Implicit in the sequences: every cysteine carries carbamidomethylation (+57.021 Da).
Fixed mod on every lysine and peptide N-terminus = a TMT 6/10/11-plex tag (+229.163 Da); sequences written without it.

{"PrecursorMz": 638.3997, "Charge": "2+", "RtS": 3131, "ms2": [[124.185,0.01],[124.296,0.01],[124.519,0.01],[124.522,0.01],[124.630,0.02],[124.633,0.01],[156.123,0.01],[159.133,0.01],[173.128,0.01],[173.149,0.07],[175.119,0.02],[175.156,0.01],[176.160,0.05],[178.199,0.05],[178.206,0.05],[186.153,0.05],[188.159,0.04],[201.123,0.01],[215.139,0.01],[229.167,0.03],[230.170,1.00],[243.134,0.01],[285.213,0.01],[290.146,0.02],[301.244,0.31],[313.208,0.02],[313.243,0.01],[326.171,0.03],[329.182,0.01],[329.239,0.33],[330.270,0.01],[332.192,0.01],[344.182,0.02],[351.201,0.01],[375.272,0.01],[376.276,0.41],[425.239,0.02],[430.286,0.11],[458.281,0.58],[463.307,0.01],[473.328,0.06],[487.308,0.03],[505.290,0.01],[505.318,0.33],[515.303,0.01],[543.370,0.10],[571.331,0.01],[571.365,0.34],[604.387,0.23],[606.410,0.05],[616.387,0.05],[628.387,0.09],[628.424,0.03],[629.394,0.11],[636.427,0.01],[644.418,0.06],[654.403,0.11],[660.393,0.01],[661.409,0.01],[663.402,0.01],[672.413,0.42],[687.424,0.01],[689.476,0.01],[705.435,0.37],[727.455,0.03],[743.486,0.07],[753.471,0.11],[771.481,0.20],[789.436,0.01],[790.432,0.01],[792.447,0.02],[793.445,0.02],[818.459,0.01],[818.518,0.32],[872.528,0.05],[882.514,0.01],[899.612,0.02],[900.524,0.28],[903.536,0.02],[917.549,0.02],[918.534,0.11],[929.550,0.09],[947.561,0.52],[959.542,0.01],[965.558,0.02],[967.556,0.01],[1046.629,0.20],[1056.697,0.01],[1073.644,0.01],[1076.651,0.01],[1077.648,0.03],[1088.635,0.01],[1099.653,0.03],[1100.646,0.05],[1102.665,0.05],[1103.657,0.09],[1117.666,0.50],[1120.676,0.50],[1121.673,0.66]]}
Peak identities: 376.276 = y1+ +K | 505.318 = y2+ +E | 604.387 = y3+ +V | 705.435 = y4+ +T | 818.518 = y5+ +L | 947.561 = y6+ +E | 329.239 = b1+ +V | 458.281 = b2+ +E | 571.365 = b3+ +L | 672.413 = b4+ +T | 771.481 = b5+ +V | 900.524 = b6+ +E | 487.308 = y2-H2O+ | 687.424 = y4-H2O+ | 929.550 = y6-H2O+ | 654.403 = b4-H2O+ | 753.471 = b5-H2O+ | 882.514 = b6-H2O+ | 301.244 = a1+ | 430.286 = a2+ | 543.370 = a3+ | 644.418 = a4+ | 743.486 = a5+ | 872.528 = a6+ | 629.394 = precursor-H2O++ | 173.128 = internal-TV-CO | 201.123 = internal-TV | 215.139 = internal-LT | 243.134 = internal-EL | 326.171 = internal-ELT-H2O | 344.182 = internal-ELT | 230.170 = intact tag
Sequence: VELTVEK
Estimated probability: 0.50
Other possibilities: VEITVEK 0.50
I/L variants: identical fragment masses.
Measured neutral mass: 1274.785 Da

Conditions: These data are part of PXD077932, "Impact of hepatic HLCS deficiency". The origin of the sample is Mus musculus. Experimental condition: run type: fraction series; material: liver; genotype: Hlcs floxed; time: 24 h fasted; tmt mix: eGFP-injected control and iCre-injected Hlcs liver knockout; fraction: 4. Digestion protease: trypsin. Fragmentation: HCD; instrument: Orbitrap Fusion Lumos.